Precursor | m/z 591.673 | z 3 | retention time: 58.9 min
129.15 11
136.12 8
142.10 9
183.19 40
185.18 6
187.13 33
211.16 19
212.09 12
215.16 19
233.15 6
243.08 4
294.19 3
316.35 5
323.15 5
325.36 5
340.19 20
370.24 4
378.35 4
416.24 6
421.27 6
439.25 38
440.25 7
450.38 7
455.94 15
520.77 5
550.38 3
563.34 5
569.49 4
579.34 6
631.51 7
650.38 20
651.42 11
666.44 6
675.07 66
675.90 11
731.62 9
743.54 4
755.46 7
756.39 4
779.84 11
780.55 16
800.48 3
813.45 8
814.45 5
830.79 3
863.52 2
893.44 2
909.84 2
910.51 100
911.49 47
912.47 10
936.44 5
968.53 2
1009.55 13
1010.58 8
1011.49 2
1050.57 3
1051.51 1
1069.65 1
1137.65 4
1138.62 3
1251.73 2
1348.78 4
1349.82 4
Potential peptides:
- ITPLPNKVPYSFLQR (confident)
Modifications: none; Elemental formula: C84H133N21O21; Backbone bonds with an ion: 11 of 14; Protein's organism: Mus musculus; Order taken from the database: I1-T2, L13-R15
Peaks accounted for: {"y3": 416.24, "y4": 563.34, "y5": 650.38, "y6": 813.45, "y7": 910.51, "y7++": 455.94, "y8": 1009.55, "y9": 1137.65, "y9++": 569.49, "y10": 1251.73, "y11": 1348.78, "y11++": 675.07, "y12++": 731.62, "y13++": 779.84, "b2": 215.16, "b8": 863.52, "y7-NH3": 893.44, "b3-H2O": 294.19, "a2": 187.13, "imm(Y)": 136.12, "y5 isotope": 651.42, "y6 isotope": 814.45, "y7 isotope": 911.49, "y8 isotope": 1010.58, "y9 isotope": 1138.62, "y11 isotope": 1349.82}

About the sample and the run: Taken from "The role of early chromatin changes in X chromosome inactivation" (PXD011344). Species of origin: Mus musculus. Nuclear extracts, anti-FLAG M2 magnetic bead IP, on-bead trypsin/LysC digestion, C18 StageTip desalting; nano-LC on 50 cm C18 column, 100 min gradient, Orbitrap Fusion with HCD fragmentation and ion trap MS2; label-free quantification. Sample details: strain: TX1072 female embryonic stem cell line or derived clone; material: embryonic stem cell nuclear extract; extract: anti-FLAG immunoprecipitation, on-bead digest. Protease: trypsin. Spectra from Orbitrap Fusion, fragmentation method HCD. Fragment tolerance: 0.5 m/z.